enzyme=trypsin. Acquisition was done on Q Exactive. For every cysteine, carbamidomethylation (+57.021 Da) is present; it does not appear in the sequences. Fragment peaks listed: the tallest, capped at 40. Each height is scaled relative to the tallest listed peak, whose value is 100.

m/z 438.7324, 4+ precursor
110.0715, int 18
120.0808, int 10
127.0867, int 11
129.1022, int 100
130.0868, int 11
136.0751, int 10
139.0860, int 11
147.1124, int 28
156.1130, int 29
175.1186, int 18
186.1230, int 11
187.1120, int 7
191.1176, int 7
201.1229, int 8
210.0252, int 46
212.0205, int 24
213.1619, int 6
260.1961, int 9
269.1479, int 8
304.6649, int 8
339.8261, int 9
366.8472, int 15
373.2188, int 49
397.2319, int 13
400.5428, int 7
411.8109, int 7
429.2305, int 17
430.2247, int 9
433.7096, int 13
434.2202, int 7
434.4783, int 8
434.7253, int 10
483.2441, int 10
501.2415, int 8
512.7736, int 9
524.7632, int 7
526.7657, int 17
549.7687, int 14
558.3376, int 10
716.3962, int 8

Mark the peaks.
imm(H) 110.0715 | y1 175.1186 | y3++ 187.1120 | b4++ 269.1479 | b5++ 304.6649 | y3 373.2188 | b7++ 433.7096 | p-NH3++++ 434.4783 | p-NH3++++ isotope 434.7253 | b8++ 483.2441 | b9-H2O++ 524.7632 | y5 558.3376

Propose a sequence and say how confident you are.
KRDHAEEVTQGKPTR
Estimated confidence: 0.99

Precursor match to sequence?
The calculated m/z is 438.7341, so the error is -4.0 ppm.

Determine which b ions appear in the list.
b4, b5, b7 and b8.

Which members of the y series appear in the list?
y1, y3 and y5.

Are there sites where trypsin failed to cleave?
Uncut after K1 and R2; total 2.